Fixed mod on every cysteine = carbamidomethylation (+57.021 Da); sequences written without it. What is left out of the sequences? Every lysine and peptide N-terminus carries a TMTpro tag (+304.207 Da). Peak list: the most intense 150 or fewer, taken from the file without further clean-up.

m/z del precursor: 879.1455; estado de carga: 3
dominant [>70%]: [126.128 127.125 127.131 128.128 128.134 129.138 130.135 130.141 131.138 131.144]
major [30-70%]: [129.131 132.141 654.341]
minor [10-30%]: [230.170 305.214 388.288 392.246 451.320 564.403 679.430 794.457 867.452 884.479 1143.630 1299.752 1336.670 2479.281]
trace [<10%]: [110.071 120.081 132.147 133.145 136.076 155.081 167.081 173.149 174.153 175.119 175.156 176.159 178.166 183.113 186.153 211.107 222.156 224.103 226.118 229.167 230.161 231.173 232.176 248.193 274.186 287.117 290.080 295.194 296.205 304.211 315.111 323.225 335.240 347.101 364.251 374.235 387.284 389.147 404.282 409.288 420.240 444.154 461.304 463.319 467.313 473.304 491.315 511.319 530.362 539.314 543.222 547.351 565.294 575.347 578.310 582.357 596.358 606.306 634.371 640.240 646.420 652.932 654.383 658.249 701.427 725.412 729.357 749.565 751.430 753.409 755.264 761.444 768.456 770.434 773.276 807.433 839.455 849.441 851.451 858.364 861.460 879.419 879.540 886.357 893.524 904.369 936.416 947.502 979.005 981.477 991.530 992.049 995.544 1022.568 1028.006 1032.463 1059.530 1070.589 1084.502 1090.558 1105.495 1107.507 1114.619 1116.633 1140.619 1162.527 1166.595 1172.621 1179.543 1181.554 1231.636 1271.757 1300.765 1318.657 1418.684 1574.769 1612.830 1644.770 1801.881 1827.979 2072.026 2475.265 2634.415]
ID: SFDVNKPGCEVDDLK 99%
Precursor mass error: +0.1 ppm
Cleavages seen: 12 of 14
Order not fixed by the main ion series: P7-C9
Fragment matches:
  451.320 y(1)+
  564.403 y(2)+
  679.430 y(3)+
  794.457 y(4)+
  893.524 y(5)+
  1022.568 y(6)+
  1336.670 y(9)+
  392.246 b(1)+
  539.314 b(2)+
  654.341 b(3)+
  753.409 b(4)+
  867.452 b(5)+
  1299.752 b(6)+
  807.433 b(9)++
  979.005 b(12)++
  2072.026 b(13)+
  1318.657 y(9)-H2O+
  849.441 b(5)-H2O+
  1028.006 b(13)-NH3++
  364.251 a(1)+
  511.319 a(2)+
  725.412 a(4)+
  839.455 a(5)+
  1271.757 a(6)+
  155.081 internal PG
  290.080 internal CE
  315.111 internal PGC
  347.101 internal GCE
  389.147 internal CEV
  444.154 internal PGCE
  530.362 internal KP
  543.222 internal PGCEV
  547.351 internal NK
  646.420 internal VNK
  658.249 internal PGCEVD
  701.427 internal NKPG
  761.444 internal DVNK
  120.081 imm. F
  305.214 tag ion
  126.128 tag reporter
  127.125 tag reporter
  127.131 tag reporter
  128.128 tag reporter
  128.134 tag reporter
  129.131 tag reporter
  129.138 tag reporter
  130.135 tag reporter
  130.141 tag reporter
  131.138 tag reporter
  131.144 tag reporter
  132.141 tag reporter
  132.147 tag reporter
  133.145 tag reporter
  1300.765 b(6)+ iso1

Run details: The sample originates from Mus musculus. Experimental condition: material: chondrocytes; extract: total protein (unenriched); fraction: 04. Digestion protease: trypsin. MS/MS acquired on Orbitrap Fusion Lumos.